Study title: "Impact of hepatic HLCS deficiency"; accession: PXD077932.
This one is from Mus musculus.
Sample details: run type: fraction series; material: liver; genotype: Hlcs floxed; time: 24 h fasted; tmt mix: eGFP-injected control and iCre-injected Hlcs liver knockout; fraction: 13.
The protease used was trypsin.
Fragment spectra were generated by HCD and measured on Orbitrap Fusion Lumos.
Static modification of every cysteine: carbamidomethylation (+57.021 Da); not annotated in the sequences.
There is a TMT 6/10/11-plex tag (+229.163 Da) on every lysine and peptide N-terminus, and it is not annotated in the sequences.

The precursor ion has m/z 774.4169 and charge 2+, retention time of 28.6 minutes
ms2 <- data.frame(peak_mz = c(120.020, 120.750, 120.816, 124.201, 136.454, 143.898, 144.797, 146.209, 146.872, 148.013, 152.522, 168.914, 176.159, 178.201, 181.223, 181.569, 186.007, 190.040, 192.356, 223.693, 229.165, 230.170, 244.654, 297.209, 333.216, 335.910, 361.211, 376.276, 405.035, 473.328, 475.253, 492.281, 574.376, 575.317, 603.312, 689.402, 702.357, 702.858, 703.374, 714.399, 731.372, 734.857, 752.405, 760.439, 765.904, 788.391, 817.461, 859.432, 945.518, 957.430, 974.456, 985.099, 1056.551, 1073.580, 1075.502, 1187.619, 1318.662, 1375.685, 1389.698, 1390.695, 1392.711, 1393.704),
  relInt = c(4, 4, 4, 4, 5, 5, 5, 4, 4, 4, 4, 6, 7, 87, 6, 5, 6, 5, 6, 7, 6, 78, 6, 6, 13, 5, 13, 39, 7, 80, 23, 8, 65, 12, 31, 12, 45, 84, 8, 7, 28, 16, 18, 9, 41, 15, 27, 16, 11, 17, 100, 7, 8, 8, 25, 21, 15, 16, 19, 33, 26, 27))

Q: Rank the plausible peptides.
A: MNQQGADTPK
Probability: 0.99

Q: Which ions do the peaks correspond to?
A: 230.17 cleaved tag, 333.22 a1, 361.21 b1, 376.28 y1, 473.33 y2, 475.25 b2, 574.38 y3, 575.32 a3, 603.31 b3, 689.40 y4, 703.37 a4, 731.37 b4, 760.44 y5, 765.90 precursor-NH3^2+, 788.39 b5, 817.46 y6, 859.43 b6, 945.52 y7, 957.43 b7-NH3, 974.46 b7, 1056.55 y8-NH3, 1073.58 y8, 1075.50 b8, 1187.62 y9

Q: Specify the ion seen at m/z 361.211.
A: At m/z 361.211 the ion is b1, which denotes the first residue (M), charge 1+.

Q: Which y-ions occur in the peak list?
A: y1, y2, y3, y4, y5, y6, y7, y8 and y9.